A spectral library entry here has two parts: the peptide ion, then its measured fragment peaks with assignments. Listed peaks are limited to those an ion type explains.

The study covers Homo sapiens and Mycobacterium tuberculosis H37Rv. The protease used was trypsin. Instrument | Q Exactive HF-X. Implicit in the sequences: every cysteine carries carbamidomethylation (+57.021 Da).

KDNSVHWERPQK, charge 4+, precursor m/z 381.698
110.0720 100 immonium H
129.1020 37 y1-18
130.0860 16 y1-17
147.1130 18 y1
159.0920 19 immonium W
202.0820 7 int(NS)
226.1190 6 b2-18
230.0760 8 int(DN)
324.1450 6 int(HW)
327.5060 16 y7(3+)
377.4420 50 p-17(4+)
377.6920 30 p-17(4+) isotope
413.7130 9 y6-17(2+)
422.2260 21 y6(2+)
428.1760 15 b4-17
465.8980 8 y11(3+)
490.7570 54 y7(2+)
528.3240 7 y4
540.2910 6 y8(2+)
583.8060 25 y9(2+)
640.8270 7 y10(2+)
657.3690 15 y5
843.4470 26 y6
Probability correct: 0.99